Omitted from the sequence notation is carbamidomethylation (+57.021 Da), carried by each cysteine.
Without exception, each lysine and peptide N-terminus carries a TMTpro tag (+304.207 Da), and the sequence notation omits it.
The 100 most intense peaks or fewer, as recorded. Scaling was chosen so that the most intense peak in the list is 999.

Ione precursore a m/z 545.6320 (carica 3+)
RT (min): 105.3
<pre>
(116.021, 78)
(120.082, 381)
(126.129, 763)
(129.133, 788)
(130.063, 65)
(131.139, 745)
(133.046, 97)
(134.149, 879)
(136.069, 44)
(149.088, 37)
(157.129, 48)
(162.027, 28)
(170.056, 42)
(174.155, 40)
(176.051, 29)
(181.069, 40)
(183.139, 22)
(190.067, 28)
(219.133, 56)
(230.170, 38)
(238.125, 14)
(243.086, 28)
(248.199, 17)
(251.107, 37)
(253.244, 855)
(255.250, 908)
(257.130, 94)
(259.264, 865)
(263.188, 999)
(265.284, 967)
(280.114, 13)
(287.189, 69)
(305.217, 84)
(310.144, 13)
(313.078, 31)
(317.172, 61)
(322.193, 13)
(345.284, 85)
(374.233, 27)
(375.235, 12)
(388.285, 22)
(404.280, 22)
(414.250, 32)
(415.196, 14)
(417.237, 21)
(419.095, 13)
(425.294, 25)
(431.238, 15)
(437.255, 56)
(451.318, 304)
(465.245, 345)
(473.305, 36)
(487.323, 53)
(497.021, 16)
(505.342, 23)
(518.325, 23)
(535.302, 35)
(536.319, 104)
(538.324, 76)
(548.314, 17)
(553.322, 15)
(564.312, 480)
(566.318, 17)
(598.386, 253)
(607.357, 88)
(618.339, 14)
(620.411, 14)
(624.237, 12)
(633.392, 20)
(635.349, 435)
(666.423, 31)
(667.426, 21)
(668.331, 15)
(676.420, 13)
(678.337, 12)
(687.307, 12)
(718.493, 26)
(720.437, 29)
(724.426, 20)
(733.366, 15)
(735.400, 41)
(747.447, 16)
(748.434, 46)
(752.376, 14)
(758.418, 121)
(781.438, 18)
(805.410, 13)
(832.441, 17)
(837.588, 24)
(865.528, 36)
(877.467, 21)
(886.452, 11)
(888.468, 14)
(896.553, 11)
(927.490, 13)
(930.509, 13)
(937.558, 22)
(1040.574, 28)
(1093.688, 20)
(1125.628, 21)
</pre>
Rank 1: CVAIECFK
Posterior probability: 99%
Mods: only the fixed ones; Monoisotopic mass: 1633.8817 Da; Mass error: -4.6 ppm; Bond coverage: 7 of 7; Protein: 3-ketodihydrosphingosine reductase (Kdsr, G3HD45); Observed mass: 1633.874 Da
Ions assigned:
ion	m/z
Imm-F	120.082
tag reporter	126.129
tag reporter	129.133
tag reporter	131.139
tag reporter	134.149
y1	451.318
b1	465.245
a2	536.319
b2	564.312
y2	598.386
a3	607.357
b3	635.349
a4	720.437
b4	748.434
y3	758.418
b5	877.467

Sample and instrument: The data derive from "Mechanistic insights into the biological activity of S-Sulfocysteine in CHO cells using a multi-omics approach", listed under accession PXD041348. Organism: Cricetulus griseus. The sample: run type: fraction series; strain: CHO-K1 GS; material: cells; extract: tryptic peptides, high pH reversed-phase fraction; fraction: fraction 3. The proteins were cleaved with trypsin. The data come from timsTOF Pro.